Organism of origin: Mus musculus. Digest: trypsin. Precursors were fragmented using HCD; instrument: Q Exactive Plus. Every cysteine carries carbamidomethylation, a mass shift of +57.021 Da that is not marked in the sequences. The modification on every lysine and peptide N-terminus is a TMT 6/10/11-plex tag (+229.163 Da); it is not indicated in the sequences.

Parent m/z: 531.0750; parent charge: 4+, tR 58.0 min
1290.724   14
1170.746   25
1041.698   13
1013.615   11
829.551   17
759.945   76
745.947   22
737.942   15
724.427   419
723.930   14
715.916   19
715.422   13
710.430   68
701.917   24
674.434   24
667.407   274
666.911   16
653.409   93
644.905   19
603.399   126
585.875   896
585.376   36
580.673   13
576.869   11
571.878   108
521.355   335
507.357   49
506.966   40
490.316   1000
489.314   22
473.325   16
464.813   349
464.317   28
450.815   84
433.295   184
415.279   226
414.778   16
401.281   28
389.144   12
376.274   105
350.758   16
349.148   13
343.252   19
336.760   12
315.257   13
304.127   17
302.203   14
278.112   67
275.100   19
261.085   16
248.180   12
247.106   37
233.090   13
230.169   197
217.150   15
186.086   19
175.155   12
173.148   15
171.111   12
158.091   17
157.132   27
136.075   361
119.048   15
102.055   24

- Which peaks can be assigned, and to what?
  490.316 [y3]; 585.875 [b6++]; 724.427 [b8++]; 136.075 [immonium Y]; 464.813 [b4++]; 521.355 [b5++]; 667.407 [b7++]; 415.279 [b3++]; 230.169 [whole tag]; 433.295 [y2]; 603.399 [y4]; 376.274 [y1]; 759.945 [b9++]; 278.112 [internal-YN]; 1170.746 [b6]; 674.434 [y5]; 102.055 [immonium E]; 715.916 [b8-NH3++]; 186.086 [internal-NA]; 343.252 [b1]; 158.091 [internal-NA-CO]; 829.551 [b3]; 350.758 [b2++]; 217.150 [y2++]; 302.203 [y4++]; 315.257 [a1]; 1041.698 [b5]; 349.148 [internal-YNA]; 715.422 [b8-H2O++]; 171.111 [internal-LG]; 576.869 [b6-H2O++]

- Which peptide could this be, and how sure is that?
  {"LKEVLEYNALGGK": "99%"}

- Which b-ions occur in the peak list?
  b1, b2, b3, b4, b5, b6, b7, b8 and b9.